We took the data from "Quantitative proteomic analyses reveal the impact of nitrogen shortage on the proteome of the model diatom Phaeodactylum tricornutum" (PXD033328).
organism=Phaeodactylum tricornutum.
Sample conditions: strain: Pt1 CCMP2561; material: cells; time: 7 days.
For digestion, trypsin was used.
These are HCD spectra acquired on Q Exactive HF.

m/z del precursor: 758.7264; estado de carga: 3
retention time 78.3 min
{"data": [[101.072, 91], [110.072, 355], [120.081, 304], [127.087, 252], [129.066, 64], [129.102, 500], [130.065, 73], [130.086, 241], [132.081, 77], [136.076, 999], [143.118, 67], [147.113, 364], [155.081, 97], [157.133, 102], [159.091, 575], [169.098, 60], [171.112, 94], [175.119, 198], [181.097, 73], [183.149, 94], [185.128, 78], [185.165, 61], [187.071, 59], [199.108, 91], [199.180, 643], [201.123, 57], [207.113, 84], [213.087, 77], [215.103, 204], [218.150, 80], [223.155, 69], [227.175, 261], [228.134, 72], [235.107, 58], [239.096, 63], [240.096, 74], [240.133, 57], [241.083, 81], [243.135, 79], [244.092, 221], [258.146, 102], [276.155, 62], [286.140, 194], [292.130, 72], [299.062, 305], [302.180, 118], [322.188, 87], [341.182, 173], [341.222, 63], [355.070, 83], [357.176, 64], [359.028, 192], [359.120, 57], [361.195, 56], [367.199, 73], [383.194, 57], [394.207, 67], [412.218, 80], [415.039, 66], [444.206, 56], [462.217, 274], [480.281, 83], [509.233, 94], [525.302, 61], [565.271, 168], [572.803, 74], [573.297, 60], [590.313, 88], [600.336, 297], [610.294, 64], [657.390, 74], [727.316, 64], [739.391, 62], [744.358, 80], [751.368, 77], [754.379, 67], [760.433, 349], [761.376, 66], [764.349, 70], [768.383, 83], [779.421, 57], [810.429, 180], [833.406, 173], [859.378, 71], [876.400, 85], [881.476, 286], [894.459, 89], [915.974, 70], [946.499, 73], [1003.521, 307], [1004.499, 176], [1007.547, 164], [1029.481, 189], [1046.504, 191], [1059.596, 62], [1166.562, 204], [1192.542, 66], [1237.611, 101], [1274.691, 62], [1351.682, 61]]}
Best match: not identified
Observed mass: 2273.157 Da